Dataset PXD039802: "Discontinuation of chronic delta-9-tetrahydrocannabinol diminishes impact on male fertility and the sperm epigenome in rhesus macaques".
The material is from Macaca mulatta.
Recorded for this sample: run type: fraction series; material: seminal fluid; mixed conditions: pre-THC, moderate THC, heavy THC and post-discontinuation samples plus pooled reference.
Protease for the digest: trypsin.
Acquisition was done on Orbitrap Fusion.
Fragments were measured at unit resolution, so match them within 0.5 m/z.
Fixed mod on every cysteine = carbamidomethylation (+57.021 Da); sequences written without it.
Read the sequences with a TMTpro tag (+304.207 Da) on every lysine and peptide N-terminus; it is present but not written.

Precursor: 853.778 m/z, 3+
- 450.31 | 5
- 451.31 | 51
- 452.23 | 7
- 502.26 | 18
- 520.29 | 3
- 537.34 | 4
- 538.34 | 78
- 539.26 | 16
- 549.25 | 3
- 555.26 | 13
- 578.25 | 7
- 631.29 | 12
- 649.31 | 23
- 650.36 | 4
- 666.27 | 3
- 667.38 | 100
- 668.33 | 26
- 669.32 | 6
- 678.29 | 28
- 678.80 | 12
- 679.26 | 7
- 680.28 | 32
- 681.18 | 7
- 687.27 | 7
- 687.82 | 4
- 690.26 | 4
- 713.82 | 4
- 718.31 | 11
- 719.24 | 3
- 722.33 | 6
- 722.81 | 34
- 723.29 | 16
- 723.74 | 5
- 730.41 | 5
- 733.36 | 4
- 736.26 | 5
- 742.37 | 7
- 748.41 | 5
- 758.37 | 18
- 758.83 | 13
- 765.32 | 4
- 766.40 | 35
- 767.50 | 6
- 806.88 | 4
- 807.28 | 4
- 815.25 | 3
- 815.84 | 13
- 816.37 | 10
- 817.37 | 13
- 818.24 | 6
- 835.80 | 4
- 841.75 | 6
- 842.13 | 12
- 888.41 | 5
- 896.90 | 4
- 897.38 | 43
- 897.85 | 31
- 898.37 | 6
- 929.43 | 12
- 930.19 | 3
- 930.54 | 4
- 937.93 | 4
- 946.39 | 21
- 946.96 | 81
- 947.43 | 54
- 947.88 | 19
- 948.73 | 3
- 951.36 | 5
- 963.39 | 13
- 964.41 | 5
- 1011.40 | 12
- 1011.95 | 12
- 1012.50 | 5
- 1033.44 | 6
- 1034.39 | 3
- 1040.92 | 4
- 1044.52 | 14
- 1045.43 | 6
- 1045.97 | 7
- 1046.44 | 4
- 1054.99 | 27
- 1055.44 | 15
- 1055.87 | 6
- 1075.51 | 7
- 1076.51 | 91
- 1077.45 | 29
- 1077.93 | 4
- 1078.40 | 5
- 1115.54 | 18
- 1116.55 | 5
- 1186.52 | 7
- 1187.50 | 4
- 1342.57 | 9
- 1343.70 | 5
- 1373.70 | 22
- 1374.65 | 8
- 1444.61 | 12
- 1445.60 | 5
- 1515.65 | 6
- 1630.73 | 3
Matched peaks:
* 451.31 = y(1)
* 452.23 = y(1) isotope
* 520.29 = y(2)-H2O
* 538.34 = y(2)
* 539.26 = y(2) isotope
* 549.25 = b(2)
* 631.29 = b(9) 2+
* 649.31 = y(3)-H2O
* 667.38 = y(3)
* 668.33 = y(3) isotope
* 678.29 = b(10)-H2O 2+
* 680.28 = b(3)
* 681.18 = b(3) isotope
* 722.81 = b(11) 2+
* 742.37 = y(11) 2+
* 748.41 = y(4)-H2O
* 758.37 = b(12) 2+
* 766.40 = y(4)
* 767.50 = y(4) isotope
* 815.84 = b(13) 2+
* 897.38 = b(14) 2+
* 929.43 = y(5)
* 946.96 = b(15) 2+
* 963.39 = b(6)
* 964.41 = b(6) isotope
* 1011.95 = b(16) 2+
* 1044.52 = y(6)
* 1045.43 = y(6) isotope
* 1054.99 = b(17) 2+
* 1076.51 = b(7)
* 1077.45 = b(7) isotope
* 1115.54 = y(7)
* 1116.55 = y(7) isotope
* 1186.52 = y(8)
* 1187.50 = y(8) isotope
* 1373.70 = b(10)
* 1374.65 = b(10) isotope
* 1444.61 = b(11)
* 1445.60 = b(11) isotope
* 1630.73 = b(13)
Interpretation: DEMPADLPSLAADYVESK
Assignment confidence: confident, 99%
Next best: n/a
Chemical formula: C100[13C]14H181N21[15N]4O38S | Calculated monoisotopic mass: 2558.3071 Da | Cleavages seen: 13 of 17 | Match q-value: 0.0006